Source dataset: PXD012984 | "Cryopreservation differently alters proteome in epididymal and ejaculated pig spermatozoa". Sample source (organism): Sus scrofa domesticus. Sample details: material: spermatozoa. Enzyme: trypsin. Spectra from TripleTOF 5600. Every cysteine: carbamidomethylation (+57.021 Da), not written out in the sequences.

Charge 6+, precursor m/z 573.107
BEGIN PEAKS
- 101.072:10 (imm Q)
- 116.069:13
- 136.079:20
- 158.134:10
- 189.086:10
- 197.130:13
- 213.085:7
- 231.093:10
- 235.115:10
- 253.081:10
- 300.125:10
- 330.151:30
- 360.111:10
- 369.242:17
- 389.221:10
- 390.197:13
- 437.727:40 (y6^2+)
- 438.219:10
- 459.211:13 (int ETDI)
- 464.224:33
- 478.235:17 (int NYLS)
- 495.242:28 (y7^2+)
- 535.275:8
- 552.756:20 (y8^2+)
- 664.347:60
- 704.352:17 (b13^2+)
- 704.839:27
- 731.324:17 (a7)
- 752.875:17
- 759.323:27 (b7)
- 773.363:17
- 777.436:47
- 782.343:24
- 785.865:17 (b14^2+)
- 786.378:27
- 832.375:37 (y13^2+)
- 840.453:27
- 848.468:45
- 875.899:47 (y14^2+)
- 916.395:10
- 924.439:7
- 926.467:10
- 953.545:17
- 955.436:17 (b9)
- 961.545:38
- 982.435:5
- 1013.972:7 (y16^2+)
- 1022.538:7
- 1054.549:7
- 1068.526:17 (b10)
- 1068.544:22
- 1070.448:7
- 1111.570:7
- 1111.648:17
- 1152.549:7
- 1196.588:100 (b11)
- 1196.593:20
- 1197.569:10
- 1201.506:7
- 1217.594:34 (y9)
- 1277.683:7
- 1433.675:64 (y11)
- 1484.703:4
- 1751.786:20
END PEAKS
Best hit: SANPHDHPVIQPNYLSTETDIDDFRHCVR
Confidence: probable, 90%
Chemical formula: C147H221N45O49S
Monoisotopic mass: 3432.5905 Da
Bond coverage: 13 of 28
Residues whose order the peaks leave open: S1-H7, P8-V9, P12-N13, T17-E18, T19-D20, F24-R29